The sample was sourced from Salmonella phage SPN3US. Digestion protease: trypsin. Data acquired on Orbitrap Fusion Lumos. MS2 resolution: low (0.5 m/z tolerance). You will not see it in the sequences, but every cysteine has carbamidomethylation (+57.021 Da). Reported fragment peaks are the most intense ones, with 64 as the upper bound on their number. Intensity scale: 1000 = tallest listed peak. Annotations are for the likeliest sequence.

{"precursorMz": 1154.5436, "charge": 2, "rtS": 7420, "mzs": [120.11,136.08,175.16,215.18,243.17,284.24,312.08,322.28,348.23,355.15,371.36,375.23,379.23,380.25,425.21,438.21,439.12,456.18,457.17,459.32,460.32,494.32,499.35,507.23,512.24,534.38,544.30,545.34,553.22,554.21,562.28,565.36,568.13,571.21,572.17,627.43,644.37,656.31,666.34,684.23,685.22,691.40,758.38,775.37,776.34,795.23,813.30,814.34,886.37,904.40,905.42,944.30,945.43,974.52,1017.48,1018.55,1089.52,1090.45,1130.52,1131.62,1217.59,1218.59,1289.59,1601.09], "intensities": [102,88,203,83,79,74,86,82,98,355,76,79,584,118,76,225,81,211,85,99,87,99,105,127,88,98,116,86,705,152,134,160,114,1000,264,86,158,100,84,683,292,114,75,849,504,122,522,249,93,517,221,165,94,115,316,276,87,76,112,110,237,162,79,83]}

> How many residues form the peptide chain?
Its length is 20 residues.

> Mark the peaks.
y1 = 175.16 | y2 = 322.28 | y3 = 379.23 | y4 = 494.32 | y5 = 565.36 | y7 = 775.37 | y8 = 904.40 | y9 = 1017.48 | y10 = 1130.52 | y11 = 1217.59 | b3 = 355.15 | b4 = 456.18 | b5 = 571.21 | b6 = 684.23 | b7 = 813.30 | b8 = 944.30 | y7-17 = 758.38 | y8-18 = 886.37 | b4-18 = 438.21 | b5-18 = 553.22 | b6-18 = 666.34 | b7-18 = 795.23 | a6 = 656.31 | F immonium = 120.11 | y3 isotope = 380.25 | b4 isotope = 457.17 | b5 isotope = 572.17 | b6 isotope = 685.22 | y7 isotope = 776.34 | b7 isotope = 814.34 | y8 isotope = 905.42 | b8 isotope = 945.43 | y11 isotope = 1218.59

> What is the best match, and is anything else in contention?
[Gln->pyro-Glu]-QDQTDIEMFSLLEPIADGFR (99%)

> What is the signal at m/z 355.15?
m/z 355.15, ion b3, the first 3 residues (QDQ), charge 1+.

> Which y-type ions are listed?
y1, y2, y3, y4, y5, y7, y8, y9, y10 and y11.

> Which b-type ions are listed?
b3, b4, b5, b6, b7 and b8.

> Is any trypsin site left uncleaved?
None present.